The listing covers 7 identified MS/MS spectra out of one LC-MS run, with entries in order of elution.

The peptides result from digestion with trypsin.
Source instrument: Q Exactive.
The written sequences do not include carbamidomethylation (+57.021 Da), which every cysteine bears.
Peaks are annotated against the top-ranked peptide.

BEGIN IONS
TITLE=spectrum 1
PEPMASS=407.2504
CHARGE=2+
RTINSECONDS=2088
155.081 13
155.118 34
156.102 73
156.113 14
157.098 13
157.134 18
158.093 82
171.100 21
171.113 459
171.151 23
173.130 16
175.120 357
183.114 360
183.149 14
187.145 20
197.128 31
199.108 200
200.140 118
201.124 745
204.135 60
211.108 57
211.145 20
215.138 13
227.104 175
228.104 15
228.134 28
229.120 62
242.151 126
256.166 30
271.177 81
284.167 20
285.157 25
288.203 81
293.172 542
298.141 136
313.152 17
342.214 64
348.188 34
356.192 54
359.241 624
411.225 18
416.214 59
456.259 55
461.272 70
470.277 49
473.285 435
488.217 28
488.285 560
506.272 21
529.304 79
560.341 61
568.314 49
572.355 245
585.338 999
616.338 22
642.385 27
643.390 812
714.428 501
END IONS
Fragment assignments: 175.120: y1 +R; 288.203: y2 +I; 359.241: y3 +A; 473.285: y4 +N; 572.355: y5 +V; 643.390: y6 +A; 714.428: y7 +A; 171.113: b2 +VA; 242.151: b3 +A; 158.093: y1-NH3; 271.177: y2-NH3; 342.214: y3-NH3; 456.259: y4-NH3; 285.157: internal AVN; 356.192: internal AAVN
First choice: VAAVNAIR
Probability: 0.99
Alternatives: -

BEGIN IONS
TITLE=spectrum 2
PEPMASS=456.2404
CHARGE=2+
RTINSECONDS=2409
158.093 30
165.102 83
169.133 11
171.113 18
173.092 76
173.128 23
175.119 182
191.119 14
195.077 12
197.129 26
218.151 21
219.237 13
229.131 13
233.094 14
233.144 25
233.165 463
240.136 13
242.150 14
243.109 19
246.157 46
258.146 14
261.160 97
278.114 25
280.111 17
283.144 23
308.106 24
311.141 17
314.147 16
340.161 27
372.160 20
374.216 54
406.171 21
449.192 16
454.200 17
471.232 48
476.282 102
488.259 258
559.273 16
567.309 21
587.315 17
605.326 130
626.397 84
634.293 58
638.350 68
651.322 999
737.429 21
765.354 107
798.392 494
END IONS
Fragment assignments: 175.119: y1 +R; 246.157: y2 +A; 374.216: y3 +Q; 488.259: y4 +N; 651.322: y5 +Y; 798.392: y6 +F; 261.160: b2 +IF; 158.093: y1-NH3; 229.131: y2-NH3; 471.232: y4-NH3; 634.293: y5-NH3; 233.165: a2; 243.109: internal NQ; 278.114: internal YN; 283.144: internal FY-CO; 311.141: internal FY; 314.147: internal NQA; 406.171: internal YNQ
First choice: IFYNQAR
Probability: 0.95
Alternatives: -

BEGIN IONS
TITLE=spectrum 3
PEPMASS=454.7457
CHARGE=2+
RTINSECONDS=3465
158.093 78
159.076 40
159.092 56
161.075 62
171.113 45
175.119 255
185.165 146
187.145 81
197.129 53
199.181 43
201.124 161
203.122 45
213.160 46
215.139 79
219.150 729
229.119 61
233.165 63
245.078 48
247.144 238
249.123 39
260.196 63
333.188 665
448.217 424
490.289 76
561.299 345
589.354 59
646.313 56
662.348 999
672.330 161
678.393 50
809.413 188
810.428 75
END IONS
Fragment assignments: 175.119: y1 +R; 333.188: y3 +TG; 448.217: y4 +D; 561.299: y5 +L; 662.348: y6 +T; 809.413: y7 +F; 247.144: b2 +VF; 158.093: y1-NH3; 219.150: a2; 159.076: internal TG; 187.145: internal TL-CO; 197.129: internal TL-H2O; 201.124: internal LD-CO; 215.139: internal TL; 229.119: internal LD; 249.123: internal FT
First choice: VFTLDTGR
Probability: 0.99
Alternatives: -

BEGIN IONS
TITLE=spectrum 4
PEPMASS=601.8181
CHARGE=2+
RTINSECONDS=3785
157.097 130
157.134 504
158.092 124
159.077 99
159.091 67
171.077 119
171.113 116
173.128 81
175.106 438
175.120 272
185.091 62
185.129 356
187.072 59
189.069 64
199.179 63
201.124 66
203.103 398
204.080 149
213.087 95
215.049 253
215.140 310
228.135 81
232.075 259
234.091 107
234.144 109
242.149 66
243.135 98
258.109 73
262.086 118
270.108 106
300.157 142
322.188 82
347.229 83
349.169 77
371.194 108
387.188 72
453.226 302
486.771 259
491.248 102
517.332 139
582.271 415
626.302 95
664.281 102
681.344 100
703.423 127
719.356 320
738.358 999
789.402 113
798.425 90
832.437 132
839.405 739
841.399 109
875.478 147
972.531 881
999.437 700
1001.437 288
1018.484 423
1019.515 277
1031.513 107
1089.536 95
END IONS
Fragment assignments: 234.144: y2 +SK; 349.169: y3 +D; 491.248: y5 +AA; 719.356: y7 +LD; 832.437: y8 +I; 1089.536: y11 +AGE; 185.129: b2 +LA; 242.149: b3 +G; 371.194: b4 +E; 157.134: a2
First choice: LAGEILDAADSK
Probability: 0.90
Alternatives: -
Further peaks fit a co-eluting peptide: TTCTGVEMFR, charge 2, m/z 601.27; its peaks: 175.120: y1; 203.103: b2; 322.188: y2; 453.226: y3; 582.271: y4; 738.358: y6; 839.405: y7; 999.437: y8

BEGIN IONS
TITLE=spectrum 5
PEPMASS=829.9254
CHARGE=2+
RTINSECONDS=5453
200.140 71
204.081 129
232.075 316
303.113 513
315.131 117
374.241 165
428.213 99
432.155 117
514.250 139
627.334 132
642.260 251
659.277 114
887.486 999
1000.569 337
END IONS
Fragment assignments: 374.241: y4; 887.486: y9; 1000.569: y10 +I; 232.075: b2 +CA; 303.113: b3 +A; 432.155: b4 +E; 659.277: b6 +NI; 642.260: b6-NH3; 204.081: a2; 315.131: internal AEN; 428.213: internal AENI; 514.250: internal PSTVE; 627.334: internal PSTVEL
First choice: CAAENIIPSTVELGGK
Probability: 0.90
Alternatives: -

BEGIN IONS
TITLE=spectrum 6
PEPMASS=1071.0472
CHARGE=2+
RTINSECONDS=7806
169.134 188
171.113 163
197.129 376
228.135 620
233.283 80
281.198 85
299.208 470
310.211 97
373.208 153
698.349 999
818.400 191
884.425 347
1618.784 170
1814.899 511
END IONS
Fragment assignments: 373.208: y3 +PEK; 698.349: y6 +PNN; 884.425: y7 +W; 1618.784: y13; 1814.899: y15 +PV; 171.113: b2 +GI; 228.135: b3 +G; 169.134: internal VP-CO; 197.129: internal VP; 310.211: internal PVI
First choice: GIGVPVITDYEIWPNNPEK
Probability: 0.90
Alternatives: -

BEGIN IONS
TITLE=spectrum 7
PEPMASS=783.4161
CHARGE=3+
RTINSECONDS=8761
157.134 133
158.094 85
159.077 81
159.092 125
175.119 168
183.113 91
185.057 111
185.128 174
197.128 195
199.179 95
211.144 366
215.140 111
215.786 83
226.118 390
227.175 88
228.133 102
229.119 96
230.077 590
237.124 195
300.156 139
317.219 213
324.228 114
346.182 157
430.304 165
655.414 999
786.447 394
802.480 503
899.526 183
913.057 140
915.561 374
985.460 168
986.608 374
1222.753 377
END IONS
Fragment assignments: 317.219: y3 +GLK; 430.304: y4 +I; 655.414: y6 +PQ; 802.480: y7 +F; 915.561: y8 +L; 986.608: y9 +A; 185.128: b2 +LA; 300.156: b3 +D; 985.460: b9; 157.134: a2; 197.128: internal LT-H2O; 215.140: internal LT; 226.118: internal PQ; 228.133: internal NL; 230.077: internal DN
First choice: LADNLEDDVLTYALFPQIGLK
Probability: 0.90
Alternatives: -